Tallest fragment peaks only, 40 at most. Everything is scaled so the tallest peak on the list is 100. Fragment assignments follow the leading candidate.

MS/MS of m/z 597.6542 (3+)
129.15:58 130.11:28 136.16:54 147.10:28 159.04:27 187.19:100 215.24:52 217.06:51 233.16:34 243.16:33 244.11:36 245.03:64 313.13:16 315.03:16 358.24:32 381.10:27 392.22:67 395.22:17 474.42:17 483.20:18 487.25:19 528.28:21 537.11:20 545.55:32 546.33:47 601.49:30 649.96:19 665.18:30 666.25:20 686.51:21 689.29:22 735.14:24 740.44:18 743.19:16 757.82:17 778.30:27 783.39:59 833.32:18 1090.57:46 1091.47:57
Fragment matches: y1 +K = 147.10, y3 +SF = 381.10, y4 +F = 528.28, y5 +H = 665.18, y6 +I = 778.30, y9 +PNT = 1090.57, y9²⁺ = 545.55, b2 +TL = 215.24, y1-H2O = 129.15, a2 = 187.19, y12²⁺ or b13-H2O²⁺ = 740.44
First choice: TLPFLEPNTIHFSFK
Reliability: 99%
Other possibilities: none in contention
Intensity explained: 33% | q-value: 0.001 | Protein match: Myotubularin-related protein 6 (mtmr6.L, A0A1L8HJ23) | Species: Xenopus laevis | Order not fixed by the main ion series: T1-L2, P3-E6, P7-T9, S13-F14

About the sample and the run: Organism of origin: Xenopus laevis. Experimental condition: material: egg extract; extract: biotinylated H3.3 N-terminal tail peptide pull-down, streptavidin beads. Protease for the digest: trypsin. Mass spectrometer: Orbitrap Fusion. Fragmentation method: HCD. The fragment scans are low resolution (about ±0.5 m/z).